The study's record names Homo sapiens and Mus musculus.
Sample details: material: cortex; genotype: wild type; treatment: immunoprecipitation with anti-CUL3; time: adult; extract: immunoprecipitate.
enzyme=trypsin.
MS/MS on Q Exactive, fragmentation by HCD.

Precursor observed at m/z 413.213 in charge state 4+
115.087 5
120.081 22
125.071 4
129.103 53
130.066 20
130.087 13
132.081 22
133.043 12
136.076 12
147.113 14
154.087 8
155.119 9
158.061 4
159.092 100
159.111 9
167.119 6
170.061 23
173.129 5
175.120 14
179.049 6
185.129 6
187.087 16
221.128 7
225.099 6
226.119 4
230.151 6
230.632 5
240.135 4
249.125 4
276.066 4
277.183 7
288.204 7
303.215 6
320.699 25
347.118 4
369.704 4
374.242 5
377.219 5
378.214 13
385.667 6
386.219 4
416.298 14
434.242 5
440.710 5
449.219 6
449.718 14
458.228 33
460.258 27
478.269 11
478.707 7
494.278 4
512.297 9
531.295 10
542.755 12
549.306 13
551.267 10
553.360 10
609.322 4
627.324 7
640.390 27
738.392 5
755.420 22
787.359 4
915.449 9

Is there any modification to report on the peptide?
Yes (carbamidomethylation on C7 and deamidation on N8).

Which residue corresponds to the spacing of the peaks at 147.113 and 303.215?
Observed 156.102, residue mass 156.101, matched to arginine (R).

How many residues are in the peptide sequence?
13 residues.

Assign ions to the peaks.
- immonium F, 120.081
- y_1-H2O, 129.103
- y_1-NH3, 130.087
- immonium C(cam), 133.043
- y_1, 147.113
- immonium W, 159.092
- int TF-CO, 221.128
- int SH, 225.099
- b_2, 230.151
- b_4-H2O++, 230.632
- int TF, 249.125
- int C[Carbamidomethyl]N[Deamidated], 276.066
- y_4++, 277.183
- y_2, 303.215
- y_5++, 320.699
- int WC[Carbamidomethyl], 347.118
- y_6-NH3++, 369.704
- b_3, 377.219
- y_6++, 378.214
- y_3, 416.298
- y_7-H2O++, 449.219
- y_7-NH3++, 449.718
- y_7++, 458.228
- b_4-H2O, 460.258
- b_4, 478.269
- b_5-H2O, 531.295
- y_8-NH3++, 542.755
- b_5, 549.306
- y_8++, 551.267
- y_4, 553.360
- y_5, 640.390
- y_6-NH3, 738.392
- y_6, 755.420
- y_7, 915.449

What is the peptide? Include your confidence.
KTFTAWC[Carbamidomethyl]N[Deamidated]SHLRK
Confidence in the match: near certain

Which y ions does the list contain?
y1, y2, y3, y4, y5, y6, y7 and y8.

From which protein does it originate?
Alpha-actinin-1 (ACTN1, P12814, Homo sapiens), residues 35 to 47; it is shared, with other genes numbering 7.

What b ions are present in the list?
b2, b3, b4 and b5.